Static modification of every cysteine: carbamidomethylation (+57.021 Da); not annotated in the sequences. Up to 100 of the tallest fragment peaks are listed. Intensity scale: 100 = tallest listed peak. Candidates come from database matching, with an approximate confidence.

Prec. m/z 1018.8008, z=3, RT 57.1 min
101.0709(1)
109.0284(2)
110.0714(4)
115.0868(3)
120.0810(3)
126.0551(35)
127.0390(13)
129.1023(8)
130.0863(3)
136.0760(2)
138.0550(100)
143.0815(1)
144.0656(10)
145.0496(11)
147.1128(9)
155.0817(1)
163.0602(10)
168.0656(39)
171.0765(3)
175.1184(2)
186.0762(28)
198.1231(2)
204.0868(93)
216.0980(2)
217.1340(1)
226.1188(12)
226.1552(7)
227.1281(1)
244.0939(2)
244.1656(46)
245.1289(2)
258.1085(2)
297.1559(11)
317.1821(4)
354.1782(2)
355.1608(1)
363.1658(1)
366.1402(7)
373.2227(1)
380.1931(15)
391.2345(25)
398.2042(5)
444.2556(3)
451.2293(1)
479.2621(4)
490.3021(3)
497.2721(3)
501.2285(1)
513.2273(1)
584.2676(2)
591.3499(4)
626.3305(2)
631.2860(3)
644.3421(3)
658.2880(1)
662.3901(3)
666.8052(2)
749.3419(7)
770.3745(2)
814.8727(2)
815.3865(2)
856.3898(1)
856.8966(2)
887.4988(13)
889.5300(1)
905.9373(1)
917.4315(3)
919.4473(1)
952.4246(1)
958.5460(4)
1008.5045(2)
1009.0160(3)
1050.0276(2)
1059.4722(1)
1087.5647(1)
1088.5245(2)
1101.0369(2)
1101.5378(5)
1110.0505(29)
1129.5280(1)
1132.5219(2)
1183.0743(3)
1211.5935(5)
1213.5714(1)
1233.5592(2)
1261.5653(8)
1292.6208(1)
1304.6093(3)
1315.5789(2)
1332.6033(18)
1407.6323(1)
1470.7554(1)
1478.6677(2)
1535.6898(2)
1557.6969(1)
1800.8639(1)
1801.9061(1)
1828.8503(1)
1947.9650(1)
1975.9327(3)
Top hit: RSN(+1038.38)STPATNEAPQATVFPK
Confidence in the match: good
Precursor mass error: -0.6 ppm | Intensity explained: 70% | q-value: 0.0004 | Protein's organism: Mus musculus | Neutral mass: 3053.381 Da
Peaks accounted for:
147.1128 y1
244.1656 y2
391.2345 y3
490.3021 y4
591.3499 y5
662.3901 y6
887.4988 y8
444.2556 y8++
958.5460 y9
1087.5647 y10
1470.7554 y14
1129.5280 b11
129.1023 y1-H2O
130.0863 y1-NH3
226.1552 y2-H2O
373.2227 y3-H2O
138.0550 ox HexNAc fragment
144.0656 ox HexNAc fragment
168.0656 ox HexNAc-2H2O
186.0762 ox HexNAc-H2O
204.0868 ox HexNAc
366.1402 ox HexHexNAc
1008.5045 Y0++
1110.0505 Y1++
1183.0743 Y1+Fuc++
1211.5935 Y2++
1292.6208 Y3++
198.1231 internal PQ-CO
216.0980 internal TN
217.1340 internal FP-CO
226.1188 internal PQ
244.0939 internal NE
245.1289 internal FP
297.1559 internal APQ
398.2042 internal PQAT
497.2721 internal PQATV
513.2273 internal PATNE
584.2676 internal PATNEA
644.3421 internal PQATVF
101.0709 imm Q
120.0810 imm F

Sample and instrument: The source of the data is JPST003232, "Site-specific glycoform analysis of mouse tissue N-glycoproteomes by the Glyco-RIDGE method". Derived from Mus musculus. Sample details: material: spleen. Protein digestion was performed with trypsin. Spectra from LTQ Orbitrap Velos.